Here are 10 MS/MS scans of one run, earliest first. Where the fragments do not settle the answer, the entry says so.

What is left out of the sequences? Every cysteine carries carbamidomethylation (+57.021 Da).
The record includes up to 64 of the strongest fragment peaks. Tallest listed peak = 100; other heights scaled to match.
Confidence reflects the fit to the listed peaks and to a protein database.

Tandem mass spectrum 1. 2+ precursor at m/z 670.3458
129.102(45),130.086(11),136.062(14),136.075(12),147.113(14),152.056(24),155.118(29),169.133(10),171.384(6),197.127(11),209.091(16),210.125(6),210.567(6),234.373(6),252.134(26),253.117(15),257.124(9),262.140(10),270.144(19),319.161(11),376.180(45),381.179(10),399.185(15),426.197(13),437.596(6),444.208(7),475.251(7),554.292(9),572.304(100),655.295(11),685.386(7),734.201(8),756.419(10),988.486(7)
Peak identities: 129.102: y1-H2O; 130.086: y1-NH3; 147.113: y1; 169.133: int(PV-CO); 197.127: int(PV); 252.134: b2-H2O; 253.117: b2-NH3; 257.124: int(GQA); 262.140: y2; 270.144: b2; 319.161: y3; 376.180: y4; 381.179: b3-H2O; 399.185: b3; 426.197: int(PVGGD); 475.251: y5; 554.292: y6-H2O; 572.304: y6; 655.295: b6; 685.386: y7; 756.419: y8
Shortlist:
#1 [Delta:H(2)C(2)]-DKEGQAIPVGGDK (high)
Mods: an acetaldehyde adduct on the N-terminus | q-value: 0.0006 | Organism: Planoprotostelium fungivorum | Observed mass: 1338.677 Da | Stretches of unproven order: D1-K2, G4-Q5

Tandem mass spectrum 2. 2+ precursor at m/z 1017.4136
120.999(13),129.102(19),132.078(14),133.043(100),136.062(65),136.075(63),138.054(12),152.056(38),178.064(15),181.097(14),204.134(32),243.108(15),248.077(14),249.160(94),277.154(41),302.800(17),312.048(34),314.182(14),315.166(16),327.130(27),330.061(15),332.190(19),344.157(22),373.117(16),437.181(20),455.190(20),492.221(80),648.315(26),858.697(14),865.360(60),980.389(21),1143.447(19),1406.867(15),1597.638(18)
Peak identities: 129.102: y1-H2O; 133.043: immonium C(cam); 136.075: immonium Y; 204.134: y2; 243.108: int(NQ); 249.160: a2; 277.154: b2; 314.182: y3-H2O; 315.166: y3-NH3; 327.130: int(PDN); 332.190: y3; 373.117: int(CPD); 437.181: b3; 455.190: int(PDNQ); 492.221: y4; 648.315: y6; 865.360: y8; 980.389: y9; 1143.447: y10; 1597.638: y14
Shortlist:
#1 IYCPDNQYDGCGVCQGK (very high)
Mods: only the fixed ones | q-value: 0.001 | Observed mass: 2032.813 Da | Specificity: one end was not made by the enzyme | Stretches of unproven order: I1-Y2, P4-Q7, G10-C11, G12-V13, G16-K17

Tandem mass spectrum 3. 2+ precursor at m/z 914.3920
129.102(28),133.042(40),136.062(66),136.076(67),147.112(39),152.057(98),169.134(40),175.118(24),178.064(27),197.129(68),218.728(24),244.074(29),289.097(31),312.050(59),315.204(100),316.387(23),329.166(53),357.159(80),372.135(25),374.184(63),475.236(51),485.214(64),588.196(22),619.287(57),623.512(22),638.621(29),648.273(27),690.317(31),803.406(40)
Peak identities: 129.102: y1-H2O; 133.042: immonium C(cam); 136.076: immonium Y; 147.112: y1; 169.134: a2; 197.129: b2; 289.097: int(CQ); 315.204: y3; 329.166: a3; 357.159: b3; 475.236: y4; 485.214: b4; 619.287: y6; 648.273: b5; 690.317: y7; 803.406: y8
Shortlist:
#1 [Delta:H(2)C(2)]-LGCQYM[Oxidation]DDLAGSCPAK (high)
Mods: an acetaldehyde adduct on the N-terminus and oxidation on M6 | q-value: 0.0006 | Organism: Planoprotostelium fungivorum | Observed mass: 1826.769 Da | Stretches of unproven order: L1-G2, M6-D8, G11-S12, P14-A15

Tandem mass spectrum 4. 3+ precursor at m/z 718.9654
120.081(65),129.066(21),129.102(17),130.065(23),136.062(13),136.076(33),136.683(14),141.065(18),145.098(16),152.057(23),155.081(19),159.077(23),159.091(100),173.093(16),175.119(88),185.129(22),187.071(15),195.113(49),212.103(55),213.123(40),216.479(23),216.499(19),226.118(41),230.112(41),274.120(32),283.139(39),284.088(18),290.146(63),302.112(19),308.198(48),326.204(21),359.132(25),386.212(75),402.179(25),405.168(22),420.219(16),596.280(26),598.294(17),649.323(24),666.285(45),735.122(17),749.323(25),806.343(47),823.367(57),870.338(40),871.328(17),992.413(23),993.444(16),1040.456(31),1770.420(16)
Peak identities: 120.081: immonium F; 129.066: b2; 159.091: immonium W; 175.119: y1; 212.103: b3-H2O; 230.112: b3; 283.139: b4-H2O; 290.146: y2; 666.285: y5; 749.323: y6-CH4SO; 806.343: y7-CH4SO; 870.338: y7
Shortlist:
#1 GATASN[Deamidated]GPQEGQWGM[Oxidation]FNDDR (moderate)
Observed mass: 2153.874 Da

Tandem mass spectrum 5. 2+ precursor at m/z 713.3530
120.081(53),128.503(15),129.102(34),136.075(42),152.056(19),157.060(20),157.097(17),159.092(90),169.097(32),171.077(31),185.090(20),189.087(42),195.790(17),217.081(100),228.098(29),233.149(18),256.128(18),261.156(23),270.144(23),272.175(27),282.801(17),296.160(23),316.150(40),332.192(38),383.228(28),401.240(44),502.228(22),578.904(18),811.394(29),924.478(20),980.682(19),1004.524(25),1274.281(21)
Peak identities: 129.102: y1-H2O; 136.075: immonium Y; 159.092: immonium W; 189.087: a2; 217.081: b2; 261.156: y2; 316.150: b3; 332.192: y3; 502.228: b4; 811.394: y7; 924.478: y8
Shortlist:
#1 TDVWITNTYANK (very high)
Mods: none | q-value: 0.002 | Organism: Planoprotostelium fungivorum | Observed mass: 1424.691 Da | Specificity: one end was not made by the enzyme | Stretches of unproven order: T1-D2, T6-Y9, N11-K12

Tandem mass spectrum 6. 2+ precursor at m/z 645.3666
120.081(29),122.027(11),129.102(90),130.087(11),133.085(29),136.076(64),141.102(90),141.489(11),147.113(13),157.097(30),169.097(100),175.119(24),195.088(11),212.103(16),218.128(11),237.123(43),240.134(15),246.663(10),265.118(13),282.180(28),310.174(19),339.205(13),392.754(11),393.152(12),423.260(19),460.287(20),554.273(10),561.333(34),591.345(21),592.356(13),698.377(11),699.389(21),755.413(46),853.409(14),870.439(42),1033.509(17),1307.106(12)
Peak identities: 120.081: immonium F; 129.102: y1-H2O; 130.087: y1-NH3; 136.076: immonium Y; 141.102: a2; 147.113: y1; 169.097: b2; 212.103: int(NP); 282.180: b3; 310.174: y2; 339.205: b4; 423.260: y3; 591.345: y5; 699.389: b7
Shortlist:
#1 PALGFVNPALYK (very high)
Mods: none | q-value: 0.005 | Organism: Planoprotostelium fungivorum | Observed mass: 1288.719 Da | Stretches of unproven order: P1-A2, F5-N7, P8-A9

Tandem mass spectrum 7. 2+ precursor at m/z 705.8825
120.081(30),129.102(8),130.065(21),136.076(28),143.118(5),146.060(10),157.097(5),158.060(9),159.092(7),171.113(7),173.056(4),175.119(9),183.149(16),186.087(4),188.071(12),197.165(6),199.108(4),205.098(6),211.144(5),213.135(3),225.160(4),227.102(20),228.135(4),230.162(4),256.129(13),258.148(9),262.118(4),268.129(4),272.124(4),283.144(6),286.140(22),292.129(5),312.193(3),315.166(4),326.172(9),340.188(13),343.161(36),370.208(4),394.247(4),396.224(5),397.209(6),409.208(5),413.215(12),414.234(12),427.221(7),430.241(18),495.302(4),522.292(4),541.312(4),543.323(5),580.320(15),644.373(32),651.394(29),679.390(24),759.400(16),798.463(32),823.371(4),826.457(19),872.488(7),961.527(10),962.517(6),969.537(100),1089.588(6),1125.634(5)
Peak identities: 173.056: b2; 175.119: y1; 228.135: int(GLG); 256.129: int(PSA); 258.148: a3; 268.129: b3-H2O; 286.140: b3; 312.193: int(TLP); 315.166: a4; 326.172: int(PID); 343.161: b4; 413.215: y4-NH3; 427.221: int(PIDT); 430.241: y4; 543.323: y5; 644.373: y6; 759.400: y7; 872.488: y8; 969.537: y9; 1125.634: y11
Shortlist:
#1 DGLGVPIDTLPSAR (moderate)
Observed mass: 1409.750 Da

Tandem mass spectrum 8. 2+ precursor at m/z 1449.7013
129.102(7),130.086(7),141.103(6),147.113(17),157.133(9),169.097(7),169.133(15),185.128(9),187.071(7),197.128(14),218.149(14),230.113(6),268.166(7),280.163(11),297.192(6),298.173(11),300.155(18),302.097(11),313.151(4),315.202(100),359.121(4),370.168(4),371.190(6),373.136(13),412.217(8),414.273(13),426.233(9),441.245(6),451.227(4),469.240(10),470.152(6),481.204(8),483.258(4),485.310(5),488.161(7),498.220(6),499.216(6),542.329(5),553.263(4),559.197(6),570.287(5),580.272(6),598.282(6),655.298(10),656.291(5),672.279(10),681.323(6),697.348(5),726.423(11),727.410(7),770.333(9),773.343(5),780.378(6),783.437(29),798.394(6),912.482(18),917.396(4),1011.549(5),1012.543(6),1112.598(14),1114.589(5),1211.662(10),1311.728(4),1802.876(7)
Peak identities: 129.102: y1-H2O; 130.086: y1-NH3; 141.103: int(PA-CO); 147.113: y1; 157.133: a2; 169.097: int(PA); 169.133: int(PV-CO); 185.128: b2; 187.071: int(DA); 197.128: int(PV); 218.149: y2; 230.113: int(TQ); 268.166: int(AVP); 297.192: y3-H2O; 298.173: y3-NH3; 300.155: b3; 302.097: int(DAN[Deamidated]); 313.151: int(PSGA); 315.202: y3; 359.121: int(DAN[Deamidated]G); 371.190: b4; 373.136: int(AN[Deamidated]GE); 412.217: int(PSGAV); 414.273: y4; 426.233: int(PVTQ); 483.258: int(PVTQG); 485.310: y5; 542.329: y6; 672.279: b7; 726.423: y8; 783.437: y9; 912.482: y10; 1011.549: y11; 1012.543: y11 isotope; 1112.598: y12; 1211.662: y13
Shortlist:
#1 AIDAN[Deamidated]GEPVTQGGDDFVVTVEGPSGAVPAK (moderate)
Observed mass: 2897.388 Da

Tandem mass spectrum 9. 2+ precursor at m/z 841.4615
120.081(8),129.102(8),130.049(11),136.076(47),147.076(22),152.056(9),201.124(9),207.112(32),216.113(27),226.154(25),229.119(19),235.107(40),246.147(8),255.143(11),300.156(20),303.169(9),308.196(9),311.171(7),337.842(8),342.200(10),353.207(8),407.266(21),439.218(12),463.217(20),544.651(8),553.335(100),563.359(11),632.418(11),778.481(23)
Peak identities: 130.049: y1-NH3; 136.076: immonium Y; 147.076: y1; 207.112: a2; 226.154: int(PK); 229.119: y2-NH3; 235.107: b2; 246.147: y2; 300.156: int(ALD); 308.196: int(PPL); 342.200: y3-NH3; 407.266: int(PPLV); 463.217: b4; 553.335: y5; 778.481: y7
Shortlist:
#1 YALDLVNDPKPPLVQ (high)
Mods: none | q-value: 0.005 | Organism: Planoprotostelium fungivorum | Observed mass: 1680.908 Da | Specificity: one end was not made by the enzyme | Stretches of unproven order: Y1-A2, L3-D4, L5-D8, P9-K10, P11-L13

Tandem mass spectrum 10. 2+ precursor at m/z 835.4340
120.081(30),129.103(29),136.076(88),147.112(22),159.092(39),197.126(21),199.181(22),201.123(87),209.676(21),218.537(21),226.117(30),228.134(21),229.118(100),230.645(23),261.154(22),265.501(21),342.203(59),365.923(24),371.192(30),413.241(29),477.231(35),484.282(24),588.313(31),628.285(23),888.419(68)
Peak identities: 129.103: y1-H2O; 147.112: y1; 159.092: immonium W; 201.123: a2; 226.117: int(PQ); 228.134: int(LN); 229.118: b2; 261.154: y3; 342.203: b3; 413.241: b4; 477.231: y5; 484.282: b5; 888.419: y8
Shortlist:
#1 DLIAALNAPQWTN[Deamidated]GGK (low)
Observed mass: 1668.853 Da

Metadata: Proteins were digested with trypsin. Instrument | Q Exactive HF.